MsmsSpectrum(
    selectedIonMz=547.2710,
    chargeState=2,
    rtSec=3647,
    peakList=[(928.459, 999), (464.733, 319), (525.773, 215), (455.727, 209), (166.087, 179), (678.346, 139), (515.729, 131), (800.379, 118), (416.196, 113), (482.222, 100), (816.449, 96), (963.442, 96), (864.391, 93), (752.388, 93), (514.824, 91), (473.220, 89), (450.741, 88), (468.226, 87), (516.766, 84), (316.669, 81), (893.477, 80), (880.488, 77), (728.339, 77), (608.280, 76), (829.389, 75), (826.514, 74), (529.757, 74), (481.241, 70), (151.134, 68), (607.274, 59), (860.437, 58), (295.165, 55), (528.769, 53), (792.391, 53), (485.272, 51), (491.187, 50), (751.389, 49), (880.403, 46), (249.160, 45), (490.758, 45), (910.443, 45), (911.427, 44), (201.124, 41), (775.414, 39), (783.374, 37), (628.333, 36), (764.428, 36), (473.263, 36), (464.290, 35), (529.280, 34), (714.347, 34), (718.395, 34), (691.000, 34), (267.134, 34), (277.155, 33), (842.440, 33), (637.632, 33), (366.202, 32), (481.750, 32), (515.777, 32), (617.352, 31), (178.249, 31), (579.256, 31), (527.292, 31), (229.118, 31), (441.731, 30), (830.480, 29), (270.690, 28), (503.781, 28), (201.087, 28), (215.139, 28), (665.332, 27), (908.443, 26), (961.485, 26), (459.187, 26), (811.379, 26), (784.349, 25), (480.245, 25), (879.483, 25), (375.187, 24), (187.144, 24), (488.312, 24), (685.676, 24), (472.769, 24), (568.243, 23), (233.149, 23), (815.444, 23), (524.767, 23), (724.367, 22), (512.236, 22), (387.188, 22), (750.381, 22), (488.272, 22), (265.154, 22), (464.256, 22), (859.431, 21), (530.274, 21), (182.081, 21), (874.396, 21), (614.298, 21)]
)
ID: VAMNPTNTVF - 99%
Elemental formula: C48H76N12O15S | Calculated monoisotopic mass: 1092.5274 Da | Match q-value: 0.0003 | Protein: Heat shock cognate 71 kDa protein (HSPA8, P11142) | Protein's organism: Homo sapiens
Peak annotations:
  166.087 y1
  265.154 y2
  366.202 y3
  480.245 y4
  678.346 y6
  792.391 y7
  416.196 b4
  614.298 b6
  728.339 b7
  829.389 b8
  928.459 b9
  811.379 b8-H2O
  910.443 b9-H2O
  911.427 b9-NH3

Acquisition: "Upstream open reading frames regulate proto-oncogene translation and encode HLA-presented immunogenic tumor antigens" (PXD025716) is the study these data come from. Sample species: Homo sapiens. Experimental condition: material: CD34-enriched hematopoietic progenitor cells from mobilized blood; clinical group: benign (no hematological malignancy); extract: HLA class I peptides (W6/32 immunoaffinity); method: nano-LC-MS/MS, Orbitrap Fusion Lumos, CID, positive. Protease digestion: not performed. Fragmentation = CID.